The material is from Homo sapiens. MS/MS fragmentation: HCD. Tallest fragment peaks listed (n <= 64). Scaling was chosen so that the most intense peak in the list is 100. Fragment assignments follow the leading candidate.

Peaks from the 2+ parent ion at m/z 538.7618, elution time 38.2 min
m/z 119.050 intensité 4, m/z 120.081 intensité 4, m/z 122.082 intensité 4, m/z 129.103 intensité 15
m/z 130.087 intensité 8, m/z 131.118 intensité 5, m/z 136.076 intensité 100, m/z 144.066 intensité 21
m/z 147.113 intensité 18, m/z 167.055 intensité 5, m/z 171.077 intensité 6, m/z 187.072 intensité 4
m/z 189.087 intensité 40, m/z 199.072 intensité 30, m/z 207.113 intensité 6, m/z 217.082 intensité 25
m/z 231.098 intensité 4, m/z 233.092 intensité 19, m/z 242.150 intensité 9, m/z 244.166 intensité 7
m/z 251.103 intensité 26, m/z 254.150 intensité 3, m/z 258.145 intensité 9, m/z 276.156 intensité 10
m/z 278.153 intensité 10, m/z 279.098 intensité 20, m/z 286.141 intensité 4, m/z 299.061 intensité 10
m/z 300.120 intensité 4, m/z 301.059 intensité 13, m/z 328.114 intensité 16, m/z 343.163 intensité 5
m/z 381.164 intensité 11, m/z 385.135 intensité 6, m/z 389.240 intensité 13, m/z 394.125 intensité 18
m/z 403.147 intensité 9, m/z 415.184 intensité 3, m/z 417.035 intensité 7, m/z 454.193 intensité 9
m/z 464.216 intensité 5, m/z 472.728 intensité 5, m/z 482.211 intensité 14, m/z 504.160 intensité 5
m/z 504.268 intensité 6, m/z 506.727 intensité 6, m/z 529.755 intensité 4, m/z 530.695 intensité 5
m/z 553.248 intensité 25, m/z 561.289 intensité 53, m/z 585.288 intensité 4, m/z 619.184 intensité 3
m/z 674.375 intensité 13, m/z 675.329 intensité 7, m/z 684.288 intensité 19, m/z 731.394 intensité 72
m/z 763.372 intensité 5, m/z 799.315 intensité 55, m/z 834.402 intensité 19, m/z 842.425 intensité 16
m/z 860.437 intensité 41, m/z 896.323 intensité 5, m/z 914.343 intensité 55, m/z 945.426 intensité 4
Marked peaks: 129.103: y1-H2O; 130.087: y1-NH3; 147.113: y1; 189.087: a2; 199.072: b2-H2O; 217.082: b2; 258.145: y2-H2O; 276.156: y2; 286.141: internal LGD; 328.114: b3-H2O; 343.163: internal GLGD; 385.135: b4-H2O; 389.240: y3; 403.147: b4; 415.184: internal GDIE; 472.728: y9-NH3++; 504.268: y4; 529.755: precursor-H2O++; 561.289: y5; 674.375: y6; 731.394: y7; 842.425: y8-H2O; 860.437: y8
Peptide: DTEGLGDIEK
Confidence in the match: secure, 99%
Next best: none
Modified residues: none
Elemental formula: C44H73N11O20
Monoisotopic mass: 1075.5033 Da
Bond coverage: 8 of 9
Protein: Guanylate-binding protein 2 (GBP2, P32456)
Residues: 97-106
Precursor neutral mass: 1075.509 Da